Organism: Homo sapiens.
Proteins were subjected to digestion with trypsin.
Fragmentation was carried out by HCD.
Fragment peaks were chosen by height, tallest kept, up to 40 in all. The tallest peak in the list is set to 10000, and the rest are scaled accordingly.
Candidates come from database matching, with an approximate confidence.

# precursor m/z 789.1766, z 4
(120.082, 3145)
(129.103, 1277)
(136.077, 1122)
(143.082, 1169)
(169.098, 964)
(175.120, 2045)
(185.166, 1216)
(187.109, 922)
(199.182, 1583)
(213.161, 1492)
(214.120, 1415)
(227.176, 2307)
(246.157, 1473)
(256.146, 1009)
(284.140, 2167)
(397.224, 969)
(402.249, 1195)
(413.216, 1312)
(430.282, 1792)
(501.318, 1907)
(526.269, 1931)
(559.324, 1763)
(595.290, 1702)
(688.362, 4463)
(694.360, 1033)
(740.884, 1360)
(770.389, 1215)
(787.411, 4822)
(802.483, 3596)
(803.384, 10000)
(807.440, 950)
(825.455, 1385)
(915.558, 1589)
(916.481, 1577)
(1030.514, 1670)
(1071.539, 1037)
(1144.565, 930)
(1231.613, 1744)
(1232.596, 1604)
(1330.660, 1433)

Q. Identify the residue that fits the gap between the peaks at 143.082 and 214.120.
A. Measured gap 71.038 versus residue mass 71.037: a match to alanine (A).

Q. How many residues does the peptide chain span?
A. 29 residues long.

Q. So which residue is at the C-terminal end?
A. Arginine, i.e. R.

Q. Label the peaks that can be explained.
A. 175.120 y1 +R; 246.157 y2 +A; 430.282 y4 +AL; 559.324 y5 +E; 688.362 y6 +E; 803.384 y7 +D; 916.481 y8 +I; 1030.514 y9 +N; 1144.565 y10 +N; 1231.613 y11 +S; 1330.660 y12 +V; 143.082 b2 +AA; 214.120 b3 +A; 413.216 b5 +AQ; 787.411 b8 +FQV; 770.389 b8-NH3; 169.098 int(SV-H2O); 185.166 int(VL-CO); 187.109 int(SV); 199.182 int(LI-CO); 213.161 int(VL); 227.176 int(LI); 256.146 int(PW-CO); 284.140 int(PW); 397.224 int(PWL); 526.269 int(PWLE); 120.082 Imm-F

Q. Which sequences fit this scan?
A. AAAAQFQVPWLESVLIVVSNNIDEEALAR (confidence 99%)